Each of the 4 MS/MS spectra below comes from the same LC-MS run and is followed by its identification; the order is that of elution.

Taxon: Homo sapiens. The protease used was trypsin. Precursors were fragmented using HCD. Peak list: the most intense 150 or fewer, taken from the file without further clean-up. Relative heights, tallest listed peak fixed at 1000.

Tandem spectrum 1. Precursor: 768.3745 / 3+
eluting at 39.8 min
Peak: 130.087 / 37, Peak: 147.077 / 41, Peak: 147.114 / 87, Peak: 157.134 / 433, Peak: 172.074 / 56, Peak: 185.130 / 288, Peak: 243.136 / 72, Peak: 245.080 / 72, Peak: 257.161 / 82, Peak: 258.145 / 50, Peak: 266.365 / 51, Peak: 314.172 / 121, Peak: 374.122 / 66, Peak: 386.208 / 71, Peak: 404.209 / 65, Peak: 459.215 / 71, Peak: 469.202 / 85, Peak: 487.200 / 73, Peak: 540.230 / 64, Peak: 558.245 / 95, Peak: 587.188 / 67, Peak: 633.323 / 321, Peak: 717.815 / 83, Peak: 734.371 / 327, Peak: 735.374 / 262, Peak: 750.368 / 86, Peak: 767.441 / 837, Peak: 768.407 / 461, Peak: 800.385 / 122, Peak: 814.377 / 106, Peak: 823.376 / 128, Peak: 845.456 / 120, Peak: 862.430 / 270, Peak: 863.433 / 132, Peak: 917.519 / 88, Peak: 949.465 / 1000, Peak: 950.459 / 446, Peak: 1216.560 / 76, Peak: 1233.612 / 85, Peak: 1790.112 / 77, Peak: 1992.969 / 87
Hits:
#1 ALEN(+0.98)ELEAAQGNLSQTTQEQK (prob. 98%)
Mass error: +4.0 ppm | Share of listed intensity explained: 56% | Bond coverage: 9 of 20
What each peak is: 130.09 [y1-NH3], 147.11 [y1], 157.13 [a2], 172.07 [GN internal], 185.13 [b2], 243.14 [LE internal], 245.08 [EN(+0.98) internal], 257.16 [y2-H2O], 258.15 [y2-NH3], 314.17 [b3], 374.12 [EN(+0.98)E internal], 386.21 [y3-H2O], 540.23 [b5-H2O], 558.25 [b5], 633.32 [y5], 734.37 [y6], 735.37 [y6 isotope], 862.43 [y7], 863.43 [y7 isotope], 949.47 [y8], 1233.61 [y11]

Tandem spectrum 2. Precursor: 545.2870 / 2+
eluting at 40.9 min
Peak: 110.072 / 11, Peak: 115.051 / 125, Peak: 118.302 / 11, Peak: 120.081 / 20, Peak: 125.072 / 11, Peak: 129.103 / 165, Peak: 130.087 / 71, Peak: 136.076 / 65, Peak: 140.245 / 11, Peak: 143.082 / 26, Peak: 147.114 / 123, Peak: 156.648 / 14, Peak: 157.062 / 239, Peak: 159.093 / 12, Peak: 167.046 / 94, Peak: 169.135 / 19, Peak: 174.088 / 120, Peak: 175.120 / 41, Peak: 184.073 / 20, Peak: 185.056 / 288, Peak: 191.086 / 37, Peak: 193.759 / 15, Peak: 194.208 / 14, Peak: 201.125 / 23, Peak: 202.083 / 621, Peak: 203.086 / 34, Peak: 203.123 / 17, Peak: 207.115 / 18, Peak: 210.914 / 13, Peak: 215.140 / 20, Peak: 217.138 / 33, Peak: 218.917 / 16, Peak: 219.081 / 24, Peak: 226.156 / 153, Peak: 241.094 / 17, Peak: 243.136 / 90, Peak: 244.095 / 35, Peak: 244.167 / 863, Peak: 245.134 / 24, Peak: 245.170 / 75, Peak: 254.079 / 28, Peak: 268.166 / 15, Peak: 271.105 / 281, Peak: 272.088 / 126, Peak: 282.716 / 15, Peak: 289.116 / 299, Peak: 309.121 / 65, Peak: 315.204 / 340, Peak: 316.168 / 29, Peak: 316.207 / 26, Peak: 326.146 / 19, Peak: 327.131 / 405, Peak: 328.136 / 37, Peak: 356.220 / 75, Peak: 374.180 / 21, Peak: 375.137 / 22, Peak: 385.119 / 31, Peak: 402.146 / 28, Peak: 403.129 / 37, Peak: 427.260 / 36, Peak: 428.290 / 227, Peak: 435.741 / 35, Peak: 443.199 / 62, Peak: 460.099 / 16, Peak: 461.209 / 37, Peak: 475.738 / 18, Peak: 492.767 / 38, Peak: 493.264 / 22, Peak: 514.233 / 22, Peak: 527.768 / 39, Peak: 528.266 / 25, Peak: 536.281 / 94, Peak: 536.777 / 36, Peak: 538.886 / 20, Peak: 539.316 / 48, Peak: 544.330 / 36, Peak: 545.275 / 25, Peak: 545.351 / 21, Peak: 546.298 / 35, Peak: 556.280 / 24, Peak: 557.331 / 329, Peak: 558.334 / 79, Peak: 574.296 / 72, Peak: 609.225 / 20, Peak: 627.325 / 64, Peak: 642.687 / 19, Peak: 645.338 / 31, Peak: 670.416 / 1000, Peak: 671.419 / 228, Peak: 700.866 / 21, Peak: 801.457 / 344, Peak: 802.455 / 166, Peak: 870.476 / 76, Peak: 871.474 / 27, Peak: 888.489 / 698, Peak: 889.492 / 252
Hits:
#1 SNSMLELAPK (prob. 99%)
Mass error: +5.4 ppm | Share of listed intensity explained: 78% | Bond coverage: 8 of 9
What each peak is: 129.10 [y1-H2O], 130.09 [y1-NH3], 147.11 [y1], 174.09 [a2], 184.07 [b2-H2O], 185.06 [b2-NH3], 191.09 [SM-CO internal], 202.08 [b2], 203.09 [b2 isotope], 215.14 [LE-CO internal], 217.14 [ML-CO internal], 219.08 [SM internal], 226.16 [y2-H2O], 243.14 [LE internal], 244.17 [y2], 245.13 [ML internal], 245.17 [y2 isotope], 271.11 [b3-H2O], 272.09 [b3-NH3], 289.12 [b3], 315.20 [y3], 316.21 [y3 isotope], 356.22 [LEL internal], 402.15 [b4-H2O], 403.13 [b4-NH3], 427.26 [LELA internal], 428.29 [y4], 435.74 [y8-H2O²⁺], 461.21 [SMLE internal], 492.77 [y9-H2O²⁺], 493.26 [y9-H2O²⁺ isotope], 536.28 [p-H2O²⁺], 539.32 [y5-H2O], 557.33 [y5], 558.33 [y5 isotope], 670.42 [y6], 671.42 [y6 isotope], 801.46 [y7], 802.46 [y7 isotope], 870.48 [y8-H2O], 871.47 [y8-H2O isotope], 888.49 [y8], 889.49 [y8 isotope]

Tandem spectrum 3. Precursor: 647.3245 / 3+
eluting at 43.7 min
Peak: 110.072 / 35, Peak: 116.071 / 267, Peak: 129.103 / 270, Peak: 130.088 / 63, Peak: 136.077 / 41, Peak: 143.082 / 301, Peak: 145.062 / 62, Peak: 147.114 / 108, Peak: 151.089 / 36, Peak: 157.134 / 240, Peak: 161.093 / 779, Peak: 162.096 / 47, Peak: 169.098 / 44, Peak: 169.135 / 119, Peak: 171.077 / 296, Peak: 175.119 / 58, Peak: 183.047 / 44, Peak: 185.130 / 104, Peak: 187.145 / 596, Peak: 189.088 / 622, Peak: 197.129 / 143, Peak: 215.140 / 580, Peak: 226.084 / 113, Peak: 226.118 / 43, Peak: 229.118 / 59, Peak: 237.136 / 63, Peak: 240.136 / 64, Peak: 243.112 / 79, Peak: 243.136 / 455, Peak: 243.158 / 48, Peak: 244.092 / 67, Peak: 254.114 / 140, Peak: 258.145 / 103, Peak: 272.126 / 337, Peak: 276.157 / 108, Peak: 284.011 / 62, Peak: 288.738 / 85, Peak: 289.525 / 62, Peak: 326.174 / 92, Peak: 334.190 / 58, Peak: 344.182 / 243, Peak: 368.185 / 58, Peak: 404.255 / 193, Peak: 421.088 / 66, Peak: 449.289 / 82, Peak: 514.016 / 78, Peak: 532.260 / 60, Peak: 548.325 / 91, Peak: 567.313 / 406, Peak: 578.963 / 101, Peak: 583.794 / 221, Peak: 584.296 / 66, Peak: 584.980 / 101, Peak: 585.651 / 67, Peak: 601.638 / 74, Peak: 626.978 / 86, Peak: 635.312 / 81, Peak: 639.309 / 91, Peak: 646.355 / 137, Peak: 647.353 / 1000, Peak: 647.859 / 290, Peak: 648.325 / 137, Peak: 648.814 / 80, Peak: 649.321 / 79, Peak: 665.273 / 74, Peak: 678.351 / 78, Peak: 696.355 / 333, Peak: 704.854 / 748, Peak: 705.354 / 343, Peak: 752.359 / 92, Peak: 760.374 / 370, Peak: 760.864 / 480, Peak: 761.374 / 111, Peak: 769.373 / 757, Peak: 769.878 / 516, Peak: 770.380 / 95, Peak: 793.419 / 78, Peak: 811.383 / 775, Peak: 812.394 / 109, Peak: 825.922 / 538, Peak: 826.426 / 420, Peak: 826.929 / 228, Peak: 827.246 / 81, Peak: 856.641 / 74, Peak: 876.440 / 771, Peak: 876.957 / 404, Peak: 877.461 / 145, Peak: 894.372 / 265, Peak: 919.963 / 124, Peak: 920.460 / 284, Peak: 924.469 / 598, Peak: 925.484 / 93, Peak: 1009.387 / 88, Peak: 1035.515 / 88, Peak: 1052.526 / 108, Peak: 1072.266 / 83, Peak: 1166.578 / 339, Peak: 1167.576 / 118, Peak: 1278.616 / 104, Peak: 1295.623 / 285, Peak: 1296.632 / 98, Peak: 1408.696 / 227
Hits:
#1 TSTLELQ(+0.98)NQLDEYKEK (prob. 98%)
Mass error: +4.9 ppm | Share of listed intensity explained: 68% | Bond coverage: 15 of 15
What each peak is: 129.10 [y1-H2O], 130.09 [y1-NH3], 136.08 [Y immonium], 147.11 [y1], 161.09 [a2], 162.10 [a2 isotope], 171.08 [b2-H2O], 187.15 [TL-CO internal], 189.09 [b2], 197.13 [TL-H2O internal], 215.14 [TL internal], 229.12 [LD internal], 243.14 [LE internal], 244.09 [Q(+0.98)N internal], 258.15 [y2-H2O], 272.13 [b3-H2O], 276.16 [y2], 326.17 [TLE-H2O internal], 344.18 [TLE internal], 404.26 [y3], 532.26 [b5], 567.31 [y4], 583.79 [y9²⁺], 584.30 [y9²⁺ isotope], 639.31 [y10-H2O²⁺], 678.35 [y5-H2O], 696.36 [y5], 704.85 [y11²⁺], 705.35 [y11²⁺ isotope], 760.37 [y12-H2O²⁺], 760.86 [y12-NH3²⁺], 769.37 [y12²⁺], 769.88 [y12²⁺ isotope], 770.38 [y12²⁺ 2nd isotope], 811.38 [y6], 825.92 [y13²⁺], 826.43 [y13²⁺ isotope], 826.93 [y13²⁺ 2nd isotope], 876.44 [y14²⁺], 919.96 [y15²⁺], 924.47 [y7], 1035.52 [y8-NH3], 1052.53 [y8], 1166.58 [y9], 1167.58 [y9 isotope], 1295.62 [y10], 1296.63 [y10 isotope], 1408.70 [y11]

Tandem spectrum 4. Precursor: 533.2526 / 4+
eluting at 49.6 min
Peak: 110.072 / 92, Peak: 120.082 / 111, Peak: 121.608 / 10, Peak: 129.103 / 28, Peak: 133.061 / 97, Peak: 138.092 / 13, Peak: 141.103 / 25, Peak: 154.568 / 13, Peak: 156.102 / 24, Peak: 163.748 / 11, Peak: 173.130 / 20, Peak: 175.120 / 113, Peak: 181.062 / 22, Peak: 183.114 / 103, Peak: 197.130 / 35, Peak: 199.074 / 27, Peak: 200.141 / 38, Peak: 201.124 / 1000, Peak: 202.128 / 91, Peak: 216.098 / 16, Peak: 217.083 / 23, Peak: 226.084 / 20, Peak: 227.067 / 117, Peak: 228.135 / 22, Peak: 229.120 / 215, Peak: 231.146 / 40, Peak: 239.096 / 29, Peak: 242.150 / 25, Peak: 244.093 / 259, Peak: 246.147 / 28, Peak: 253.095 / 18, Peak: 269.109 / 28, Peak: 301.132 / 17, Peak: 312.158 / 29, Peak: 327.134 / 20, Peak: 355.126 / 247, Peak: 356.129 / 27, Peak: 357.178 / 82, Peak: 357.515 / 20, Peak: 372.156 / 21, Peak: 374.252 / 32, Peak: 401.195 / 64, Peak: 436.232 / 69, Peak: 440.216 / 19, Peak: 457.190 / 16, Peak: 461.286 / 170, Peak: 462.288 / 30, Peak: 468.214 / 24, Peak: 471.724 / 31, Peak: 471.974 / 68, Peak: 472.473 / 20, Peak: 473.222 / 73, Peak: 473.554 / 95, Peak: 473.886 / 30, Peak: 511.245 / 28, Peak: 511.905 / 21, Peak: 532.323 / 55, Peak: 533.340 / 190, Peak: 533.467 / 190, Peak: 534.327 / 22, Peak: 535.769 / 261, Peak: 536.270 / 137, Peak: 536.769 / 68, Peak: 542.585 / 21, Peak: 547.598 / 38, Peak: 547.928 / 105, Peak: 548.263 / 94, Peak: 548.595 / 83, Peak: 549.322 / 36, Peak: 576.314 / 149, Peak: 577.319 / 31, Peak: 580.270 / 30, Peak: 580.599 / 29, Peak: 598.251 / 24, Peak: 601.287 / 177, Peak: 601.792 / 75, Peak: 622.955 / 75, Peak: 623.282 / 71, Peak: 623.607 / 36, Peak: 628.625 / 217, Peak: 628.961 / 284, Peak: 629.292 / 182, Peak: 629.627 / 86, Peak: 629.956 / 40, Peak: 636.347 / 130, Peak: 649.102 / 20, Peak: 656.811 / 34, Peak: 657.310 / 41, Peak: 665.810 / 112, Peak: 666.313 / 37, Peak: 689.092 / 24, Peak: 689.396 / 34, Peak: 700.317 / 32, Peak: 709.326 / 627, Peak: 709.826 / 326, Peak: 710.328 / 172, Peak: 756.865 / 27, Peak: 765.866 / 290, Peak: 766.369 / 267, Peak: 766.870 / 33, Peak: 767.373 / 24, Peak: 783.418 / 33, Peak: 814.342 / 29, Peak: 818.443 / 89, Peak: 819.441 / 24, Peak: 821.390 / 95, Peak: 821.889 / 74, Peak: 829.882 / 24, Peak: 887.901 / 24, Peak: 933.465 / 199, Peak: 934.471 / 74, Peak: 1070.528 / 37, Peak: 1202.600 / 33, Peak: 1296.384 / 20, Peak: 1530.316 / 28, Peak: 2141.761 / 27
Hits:
#1 DLQDQLSEMHDELDSAKR (prob. 99%)
Mass error: +5.5 ppm | Share of listed intensity explained: 62% | Bond coverage: 14 of 17
What each peak is: 110.07 [H immonium], 175.12 [y1], 199.07 [SE-H2O internal], 200.14 [AK internal], 201.12 [a2], 202.13 [a2 isotope], 216.10 [QD-CO internal], 217.08 [SE internal], 229.12 [b2], 231.15 [y4²⁺], 242.15 [LQ internal], 244.09 [QD internal], 253.10 [HD internal], 269.11 [MH internal], 357.18 [b3], 372.16 [QDQ internal], 374.25 [y3], 401.20 [y10³⁺], 461.29 [y4], 462.29 [y4 isotope], 473.22 [y12³⁺], 473.55 [y12³⁺ isotope], 473.89 [y12³⁺ 2nd isotope], 535.77 [y9²⁺], 536.27 [y9²⁺ isotope], 536.77 [y9²⁺ 2nd isotope], 576.31 [y5], 577.32 [y5 isotope], 601.29 [y10²⁺], 601.79 [y10²⁺ isotope], 656.81 [y11-H2O²⁺], 657.31 [y11-H2O²⁺ isotope], 665.81 [y11²⁺], 666.31 [y11²⁺ isotope], 689.40 [y6], 700.32 [y12-H2O²⁺], 709.33 [y12²⁺], 709.83 [y12²⁺ isotope], 710.33 [y12²⁺ 2nd isotope], 756.87 [y13-H2O²⁺], 765.87 [y13²⁺], 766.37 [y13²⁺ isotope], 766.87 [y13²⁺ 2nd isotope], 767.37 [y13²⁺ 3rd isotope], 818.44 [y7], 819.44 [y7 isotope], 821.39 [y14-NH3²⁺], 821.89 [y14-NH3²⁺ isotope], 933.47 [y8], 934.47 [y8 isotope], 1070.53 [y9]